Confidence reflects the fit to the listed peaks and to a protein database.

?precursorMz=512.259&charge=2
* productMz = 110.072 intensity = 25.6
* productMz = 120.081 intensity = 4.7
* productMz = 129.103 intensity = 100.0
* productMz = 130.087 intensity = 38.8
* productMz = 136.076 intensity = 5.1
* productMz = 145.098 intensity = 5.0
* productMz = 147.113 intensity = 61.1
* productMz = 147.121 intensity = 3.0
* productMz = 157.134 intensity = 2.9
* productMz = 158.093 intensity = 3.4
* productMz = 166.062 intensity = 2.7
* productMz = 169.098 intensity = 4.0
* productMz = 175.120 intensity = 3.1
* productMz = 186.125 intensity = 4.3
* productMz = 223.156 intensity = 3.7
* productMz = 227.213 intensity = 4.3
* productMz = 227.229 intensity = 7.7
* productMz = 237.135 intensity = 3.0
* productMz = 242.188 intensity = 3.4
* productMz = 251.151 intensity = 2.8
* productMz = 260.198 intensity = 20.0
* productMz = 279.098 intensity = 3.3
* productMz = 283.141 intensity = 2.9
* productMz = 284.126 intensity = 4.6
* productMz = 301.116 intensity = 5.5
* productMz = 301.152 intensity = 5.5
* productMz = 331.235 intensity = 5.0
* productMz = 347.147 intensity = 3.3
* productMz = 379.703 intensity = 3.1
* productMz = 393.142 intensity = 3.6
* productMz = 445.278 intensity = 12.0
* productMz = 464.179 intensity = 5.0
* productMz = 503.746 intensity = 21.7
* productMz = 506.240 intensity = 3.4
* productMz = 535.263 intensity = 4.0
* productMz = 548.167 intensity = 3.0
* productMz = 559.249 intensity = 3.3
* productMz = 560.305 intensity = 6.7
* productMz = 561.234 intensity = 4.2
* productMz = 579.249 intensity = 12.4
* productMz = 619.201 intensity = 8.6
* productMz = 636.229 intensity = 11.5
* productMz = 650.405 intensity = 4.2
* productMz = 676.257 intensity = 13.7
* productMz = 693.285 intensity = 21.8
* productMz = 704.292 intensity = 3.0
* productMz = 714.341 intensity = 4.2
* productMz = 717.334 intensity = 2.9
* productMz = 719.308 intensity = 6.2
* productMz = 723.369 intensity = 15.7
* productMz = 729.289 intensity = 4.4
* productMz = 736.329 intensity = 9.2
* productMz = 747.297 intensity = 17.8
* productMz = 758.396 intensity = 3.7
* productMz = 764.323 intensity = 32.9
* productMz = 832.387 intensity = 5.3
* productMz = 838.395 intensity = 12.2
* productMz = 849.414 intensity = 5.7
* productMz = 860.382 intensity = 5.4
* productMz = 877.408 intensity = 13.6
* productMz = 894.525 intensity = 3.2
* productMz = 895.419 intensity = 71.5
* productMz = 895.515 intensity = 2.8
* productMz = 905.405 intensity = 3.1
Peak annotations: {"147.113": "y1 +K", "260.198": "y2 +L", "331.235": "y3 +A", "445.278": "y4 +N", "560.305": "y5 +D", "723.369": "y6 +Y", "838.395": "y7 +D", "895.419": "y8 +G", "186.125": "b2 +KG", "301.152": "b3 +D", "693.285": "b6 +YDN", "347.147": "b6++", "764.323": "b7 +A", "877.408": "b8 +L", "129.103": "y1-H2O", "130.087": "y1-NH3", "242.188": "y2-H2O", "169.098": "b2-NH3", "283.141": "b3-H2O", "284.126": "b3-NH3", "561.234": "b5-H2O", "676.257": "b6-NH3", "747.297": "b7-NH3", "860.382": "b8-NH3", "736.329": "a7", "849.414": "a8", "503.746": "p-NH3++", "279.098": "int DY", "301.116": "int DNA", "393.142": "int YDN", "464.179": "int YDNA", "136.076": "Imm-Y"}
Best match: KGDYDNALK (almost certain)
PTMs: none; Chemical formula: C44H70N12O16; Calculated mass: 1022.5033 Da; Intensity explained: 77%; Bond coverage: 8 of 8; Protein match: Stress-induced-phosphoprotein 1 (stip1, Q5RKM3); Taxon: Danio rerio; Observed mass: 1022.503 Da

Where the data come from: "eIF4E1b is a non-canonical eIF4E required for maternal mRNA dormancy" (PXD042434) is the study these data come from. Organism: Danio rerio. Digestion protease: trypsin. Frag. method: HCD.